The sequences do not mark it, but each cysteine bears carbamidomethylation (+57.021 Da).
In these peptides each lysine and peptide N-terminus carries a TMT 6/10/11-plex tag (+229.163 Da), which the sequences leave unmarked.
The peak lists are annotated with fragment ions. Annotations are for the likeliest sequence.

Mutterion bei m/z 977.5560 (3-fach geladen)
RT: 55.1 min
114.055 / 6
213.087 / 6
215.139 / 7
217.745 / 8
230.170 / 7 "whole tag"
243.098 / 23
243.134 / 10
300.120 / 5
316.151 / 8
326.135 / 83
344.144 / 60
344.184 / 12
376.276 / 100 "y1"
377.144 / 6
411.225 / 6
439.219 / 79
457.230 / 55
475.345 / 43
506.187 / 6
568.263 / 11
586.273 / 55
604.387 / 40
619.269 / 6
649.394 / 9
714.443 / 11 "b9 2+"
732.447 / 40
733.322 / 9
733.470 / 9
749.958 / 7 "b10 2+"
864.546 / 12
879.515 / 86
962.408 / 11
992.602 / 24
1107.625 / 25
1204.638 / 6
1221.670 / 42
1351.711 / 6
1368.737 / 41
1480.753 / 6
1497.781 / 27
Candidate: KTPMGIILDALEQQEDSINK (60%)
Precursor neutral mass: 2929.646 Da

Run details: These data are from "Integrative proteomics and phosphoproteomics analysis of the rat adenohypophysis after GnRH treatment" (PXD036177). Sample organism: Rattus norvegicus. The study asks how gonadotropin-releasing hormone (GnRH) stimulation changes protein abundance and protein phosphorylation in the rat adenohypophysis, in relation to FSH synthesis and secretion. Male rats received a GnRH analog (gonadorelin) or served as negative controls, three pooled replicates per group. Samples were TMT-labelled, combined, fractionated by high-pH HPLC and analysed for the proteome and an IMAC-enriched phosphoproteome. Recorded for this sample: material: adenohypophysis; multiplexed conditions: negative control and GnRH (gonadorelin) treated. Proteins were proteolysed with trypsin. The measurements used Q Exactive HF as the mass spectrometer and HCD for fragmentation.